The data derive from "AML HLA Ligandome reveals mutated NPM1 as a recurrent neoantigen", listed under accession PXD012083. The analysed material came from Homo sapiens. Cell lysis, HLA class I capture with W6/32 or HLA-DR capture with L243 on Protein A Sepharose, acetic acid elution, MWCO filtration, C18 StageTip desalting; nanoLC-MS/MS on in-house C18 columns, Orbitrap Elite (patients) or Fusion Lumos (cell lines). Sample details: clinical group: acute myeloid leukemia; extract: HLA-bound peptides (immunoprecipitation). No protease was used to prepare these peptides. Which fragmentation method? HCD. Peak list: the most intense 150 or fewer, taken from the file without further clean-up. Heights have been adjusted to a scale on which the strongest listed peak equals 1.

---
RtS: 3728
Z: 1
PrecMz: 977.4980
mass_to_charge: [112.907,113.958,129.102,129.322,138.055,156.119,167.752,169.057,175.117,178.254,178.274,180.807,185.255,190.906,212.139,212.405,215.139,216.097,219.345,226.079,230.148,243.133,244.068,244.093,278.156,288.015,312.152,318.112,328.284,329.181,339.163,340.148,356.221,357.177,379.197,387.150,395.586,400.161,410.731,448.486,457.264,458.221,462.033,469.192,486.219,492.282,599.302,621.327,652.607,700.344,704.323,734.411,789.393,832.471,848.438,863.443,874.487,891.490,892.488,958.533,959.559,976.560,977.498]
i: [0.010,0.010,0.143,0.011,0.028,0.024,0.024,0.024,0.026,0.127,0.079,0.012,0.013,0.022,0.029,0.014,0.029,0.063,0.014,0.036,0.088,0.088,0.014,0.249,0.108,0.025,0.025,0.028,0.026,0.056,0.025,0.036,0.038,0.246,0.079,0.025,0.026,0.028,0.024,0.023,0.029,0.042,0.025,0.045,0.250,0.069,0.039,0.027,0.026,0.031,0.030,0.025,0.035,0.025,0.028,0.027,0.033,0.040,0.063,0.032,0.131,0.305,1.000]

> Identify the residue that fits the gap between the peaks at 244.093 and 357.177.
That is a gap of 113.084, so it matches leucine or isoleucine (L/I) (residue mass 113.084).

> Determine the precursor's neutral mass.
976.491 Da, found by subtracting 1.00728 from the m/z and multiplying the difference by 1.

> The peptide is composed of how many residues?
Length: 8 residues.

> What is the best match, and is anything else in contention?
NELELTKM (99%)

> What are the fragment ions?
y2 at 278.156, y3 at 379.197, y4 at 492.282, y5 at 621.327, y6 at 734.411, y7 at 863.443, b2 at 244.093, b3 at 357.177, b4 at 486.219, b5 at 599.302, b6 at 700.344, b4-NH3 at 469.192, a2 at 216.097, a3 at 329.181, a4 at 458.221, parent at 977.498, int(TK-H2O) at 212.139, int(LT) at 215.139, int(TK) at 230.148, int(EL) at 243.133, int(LELT) at 457.264

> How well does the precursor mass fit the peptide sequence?
Error +0.8 ppm vs. calculated m/z 977.4972.

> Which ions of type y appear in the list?
y2, y3, y4, y5, y6 and y7.

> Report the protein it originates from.
Centromere protein F (CENPF, P49454), residues 2595 to 2602.